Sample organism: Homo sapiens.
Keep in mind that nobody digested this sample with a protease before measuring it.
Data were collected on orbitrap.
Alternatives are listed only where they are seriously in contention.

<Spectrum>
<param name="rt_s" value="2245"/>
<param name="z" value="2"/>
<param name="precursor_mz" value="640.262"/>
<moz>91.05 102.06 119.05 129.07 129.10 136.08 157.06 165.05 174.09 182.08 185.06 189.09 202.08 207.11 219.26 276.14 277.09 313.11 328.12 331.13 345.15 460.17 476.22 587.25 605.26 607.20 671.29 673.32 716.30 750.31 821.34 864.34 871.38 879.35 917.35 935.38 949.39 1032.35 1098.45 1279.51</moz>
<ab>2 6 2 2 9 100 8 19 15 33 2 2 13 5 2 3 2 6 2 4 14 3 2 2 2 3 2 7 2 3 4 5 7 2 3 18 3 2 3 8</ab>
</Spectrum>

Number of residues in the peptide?
10 residues in total.

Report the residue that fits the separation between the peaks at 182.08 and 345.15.
Observed 163.07, residue mass 163.06, matched to tyrosine (Y).

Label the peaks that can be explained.
182.08,y1 +Y
345.15,y2 +Y
673.32,y5 +KEA
949.39,y7 +EM[+15.9949]
202.08,b2 +NS
331.13,b3 +E
460.17,b4 +E
607.20,b5 +M[+15.9949]
864.34,b7 +KE
935.38,b8 +A
185.06,b2-NH3
313.11,b3-H2O
871.38,b8-CH4SO
174.09,a2
1279.51,p
276.14,internal-M[+15.9949]K
277.09,internal-EM[+15.9949]
476.22,internal-M[+15.9949]KEA
102.06,immonium E
136.08,immonium Y

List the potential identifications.
NSEEM[+15.9949]KEAYY (99%)

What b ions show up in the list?
b2, b3, b4, b5, b7 and b8.